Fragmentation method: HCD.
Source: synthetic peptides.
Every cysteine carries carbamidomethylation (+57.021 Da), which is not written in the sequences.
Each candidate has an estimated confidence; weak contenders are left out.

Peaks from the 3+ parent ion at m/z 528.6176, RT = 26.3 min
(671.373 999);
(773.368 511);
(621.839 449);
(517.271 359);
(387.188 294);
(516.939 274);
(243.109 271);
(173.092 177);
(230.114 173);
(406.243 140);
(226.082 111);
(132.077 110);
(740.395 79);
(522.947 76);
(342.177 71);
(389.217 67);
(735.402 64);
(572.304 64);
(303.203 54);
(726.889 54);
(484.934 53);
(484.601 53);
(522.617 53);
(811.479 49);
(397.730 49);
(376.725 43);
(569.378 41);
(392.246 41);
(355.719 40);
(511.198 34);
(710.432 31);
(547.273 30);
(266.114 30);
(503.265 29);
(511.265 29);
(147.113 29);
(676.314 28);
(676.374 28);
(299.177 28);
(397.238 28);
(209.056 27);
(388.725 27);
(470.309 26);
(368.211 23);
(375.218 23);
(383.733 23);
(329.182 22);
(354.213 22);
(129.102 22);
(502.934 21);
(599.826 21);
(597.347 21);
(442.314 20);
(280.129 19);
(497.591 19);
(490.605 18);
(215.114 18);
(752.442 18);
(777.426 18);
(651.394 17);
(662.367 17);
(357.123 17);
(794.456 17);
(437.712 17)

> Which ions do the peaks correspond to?
147.113 is y1 +K | 303.203 is y3 +GV | 547.273 is y5 +ED | 676.314 is y6 +E | 773.368 is y7 +P | 387.188 is y7++ | 437.712 is y8++ +T | 572.304 is y10++ +RL | 621.839 is y11++ +V | 671.373 is y12++ +V | 735.402 is y13++ +Q | 490.605 is y13+++ | 243.109 is b2 +NQ | 342.177 is b3 +V | 597.347 is b5 +VR | 299.177 is b5++ | 710.432 is b6 +L | 355.719 is b6++ | 811.479 is b7 +T | 406.243 is b7++ | 129.102 is y1-H2O | 662.367 is y12-H2O++ | 726.889 is y13-NH3++ | 226.082 is b2-NH3 | 794.456 is b7-NH3 | 397.238 is b7-H2O++ | 397.730 is b7-NH3++ | 215.114 is a2 | 522.617 is prec-H2O+++ | 522.947 is prec-NH3+++ | 470.309 is internal-VRLT

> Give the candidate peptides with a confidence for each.
1) NQVVRLTPEEDGVK (firm, 99%)